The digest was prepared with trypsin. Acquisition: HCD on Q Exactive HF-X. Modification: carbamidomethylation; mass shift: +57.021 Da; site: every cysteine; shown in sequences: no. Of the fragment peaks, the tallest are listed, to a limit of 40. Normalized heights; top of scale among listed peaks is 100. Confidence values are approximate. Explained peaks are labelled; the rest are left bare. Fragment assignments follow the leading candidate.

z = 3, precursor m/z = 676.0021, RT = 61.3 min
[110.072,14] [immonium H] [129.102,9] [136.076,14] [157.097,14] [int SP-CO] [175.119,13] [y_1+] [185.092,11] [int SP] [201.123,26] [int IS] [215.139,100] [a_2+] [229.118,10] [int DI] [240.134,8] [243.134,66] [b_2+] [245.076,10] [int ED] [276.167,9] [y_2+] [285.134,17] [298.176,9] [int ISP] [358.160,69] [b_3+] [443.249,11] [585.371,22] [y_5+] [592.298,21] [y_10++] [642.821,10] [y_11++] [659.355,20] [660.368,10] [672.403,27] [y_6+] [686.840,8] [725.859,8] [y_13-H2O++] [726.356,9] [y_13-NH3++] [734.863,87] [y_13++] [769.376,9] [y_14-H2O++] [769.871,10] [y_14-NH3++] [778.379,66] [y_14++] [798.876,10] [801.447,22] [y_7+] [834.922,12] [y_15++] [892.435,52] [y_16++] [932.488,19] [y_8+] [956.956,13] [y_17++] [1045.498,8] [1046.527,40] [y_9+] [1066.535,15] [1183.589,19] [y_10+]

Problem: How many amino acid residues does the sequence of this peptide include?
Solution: Peptide length = 18 residues.

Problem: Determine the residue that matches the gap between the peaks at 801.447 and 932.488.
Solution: The peaks are 131.041 apart, matching methionine (M) with residue mass 131.040.

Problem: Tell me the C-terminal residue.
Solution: Residue: arginine (R).

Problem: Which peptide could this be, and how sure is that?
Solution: LEDISPSTHNMESPIVTR
ID confidence: 99%

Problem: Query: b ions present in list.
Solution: b2 and b3.

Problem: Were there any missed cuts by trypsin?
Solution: Count: 0.

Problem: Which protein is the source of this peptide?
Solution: Eukaryotic translation initiation factor 5A (A0A0F7SQT9), residues 72 to 89.

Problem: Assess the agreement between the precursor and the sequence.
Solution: Calculated m/z 676.0018 implies an error of +0.4 ppm.